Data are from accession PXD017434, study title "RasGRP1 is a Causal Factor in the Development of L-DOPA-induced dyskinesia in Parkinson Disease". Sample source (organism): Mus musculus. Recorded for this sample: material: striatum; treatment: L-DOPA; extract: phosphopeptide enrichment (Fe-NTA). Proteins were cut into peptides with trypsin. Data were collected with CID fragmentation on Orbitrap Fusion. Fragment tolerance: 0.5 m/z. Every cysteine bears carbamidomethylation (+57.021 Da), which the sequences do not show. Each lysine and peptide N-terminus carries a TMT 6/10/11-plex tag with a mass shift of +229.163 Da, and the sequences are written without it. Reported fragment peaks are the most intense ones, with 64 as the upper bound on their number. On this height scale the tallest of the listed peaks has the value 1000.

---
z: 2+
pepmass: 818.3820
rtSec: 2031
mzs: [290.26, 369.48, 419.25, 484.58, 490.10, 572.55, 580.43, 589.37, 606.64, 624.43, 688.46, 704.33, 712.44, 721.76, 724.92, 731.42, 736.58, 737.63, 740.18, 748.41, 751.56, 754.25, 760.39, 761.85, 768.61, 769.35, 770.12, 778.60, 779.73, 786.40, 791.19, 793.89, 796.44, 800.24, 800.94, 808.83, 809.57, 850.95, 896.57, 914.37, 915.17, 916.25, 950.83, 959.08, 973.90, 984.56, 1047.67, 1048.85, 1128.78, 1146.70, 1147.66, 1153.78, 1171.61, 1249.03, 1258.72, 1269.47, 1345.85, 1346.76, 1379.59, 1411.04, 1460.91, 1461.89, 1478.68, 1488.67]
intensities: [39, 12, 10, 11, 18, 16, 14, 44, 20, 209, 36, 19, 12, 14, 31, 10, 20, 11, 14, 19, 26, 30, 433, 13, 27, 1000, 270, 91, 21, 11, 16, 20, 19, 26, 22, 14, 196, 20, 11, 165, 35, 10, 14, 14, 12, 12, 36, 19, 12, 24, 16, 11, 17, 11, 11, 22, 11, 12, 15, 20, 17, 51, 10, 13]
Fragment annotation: 290.26: y2+; 589.37: y5+; 688.46: y6+; 914.37: y8+; 1269.47: y11+; 1047.67: b7+; 1146.70: b8+; 1461.89: b11+; 1171.61: y11-H3PO4+; 624.43: b4-H3PO4+; 769.35: precursor-H3PO4++; 809.57: precursor-H2O++; 915.17: y8+ 13C; 1147.66: b8+ 13C
Candidate peptides:
- HTSS[+79.9663]PEVVAEDR, 80%
- HT[+79.9663]SSPEVVAEDR, 10%
- HTS[+79.9663]SPEVVAEDR, 10%
Localization is not certain.
Source protein: Rho family-interacting cell polarization regulator 1 (Ripor1, Q68FE6)
Position in protein: 872-883
Protein's organism: Mus musculus
Measured neutral mass: 1634.749 Da